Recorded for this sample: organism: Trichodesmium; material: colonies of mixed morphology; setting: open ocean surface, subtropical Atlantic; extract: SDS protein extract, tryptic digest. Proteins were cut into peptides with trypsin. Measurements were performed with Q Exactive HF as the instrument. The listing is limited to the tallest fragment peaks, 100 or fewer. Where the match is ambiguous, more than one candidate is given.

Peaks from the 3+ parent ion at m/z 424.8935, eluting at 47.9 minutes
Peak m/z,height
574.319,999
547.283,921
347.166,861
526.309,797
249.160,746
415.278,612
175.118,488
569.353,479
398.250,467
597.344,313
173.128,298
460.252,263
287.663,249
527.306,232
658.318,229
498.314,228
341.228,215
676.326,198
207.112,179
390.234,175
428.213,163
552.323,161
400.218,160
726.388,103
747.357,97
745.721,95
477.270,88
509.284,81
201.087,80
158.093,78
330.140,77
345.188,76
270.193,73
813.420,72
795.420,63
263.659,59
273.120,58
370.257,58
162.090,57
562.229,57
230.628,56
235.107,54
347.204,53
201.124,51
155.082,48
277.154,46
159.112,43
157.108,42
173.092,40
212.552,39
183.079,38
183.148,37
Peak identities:
175.12	y1
347.17	y3
460.25	y4
230.63	y4++
547.28	y5
676.33	y6
747.36	y7
270.19	b2
341.23	b3
398.25	b4
526.31	b5
263.66	b5++
597.34	b6
726.39	b7
813.42	b8
157.11	y1-H2O
158.09	y1-NH3
273.12	y2-NH3
330.14	y3-NH3
658.32	y6-H2O
509.28	b5-NH3
795.42	b8-H2O
370.26	a4
498.31	a5
569.35	a6
173.09	int. AE-CO
173.13	int. SL-CO
201.09	int. AE
201.12	int. SL
Best match: RLAGQAESLGDR
Probability: 99%
Modified residues: none; Elemental formula: C51H89N19O19; Calculated mass: 1271.6582 Da; Precursor mass error: +0.4 ppm; Backbone bonds with an ion: 9 of 11; Precursor neutral mass: 1271.659 Da